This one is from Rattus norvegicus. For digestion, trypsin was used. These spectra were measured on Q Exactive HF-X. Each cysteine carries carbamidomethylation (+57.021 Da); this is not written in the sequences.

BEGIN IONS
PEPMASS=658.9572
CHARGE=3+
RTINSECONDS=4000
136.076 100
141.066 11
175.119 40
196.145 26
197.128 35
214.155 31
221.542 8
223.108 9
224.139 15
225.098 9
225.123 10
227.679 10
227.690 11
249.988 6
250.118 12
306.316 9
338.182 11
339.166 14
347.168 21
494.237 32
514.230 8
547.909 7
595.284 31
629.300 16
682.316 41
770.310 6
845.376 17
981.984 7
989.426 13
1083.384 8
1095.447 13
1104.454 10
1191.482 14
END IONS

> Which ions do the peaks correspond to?
175.119 y1 +R, 347.168 y3 +GD, 494.237 y4 +F, 595.284 y5 +T, 682.316 y6 +S, 845.376 y7 +Y, 989.426 y9 +GS, 1104.454 y10 +D, 1191.482 y11 +S, 224.139 b2-18, 225.123 b2-17, 338.182 b3-18, 339.166 b3-17, 629.300 b5-18, 214.155 a2, 225.098 internal HS, 136.076 Imm-Y

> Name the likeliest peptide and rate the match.
QLNYQHSDGSYSTFGDR
Estimated probability: 0.99

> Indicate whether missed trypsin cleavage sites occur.
Count: 0.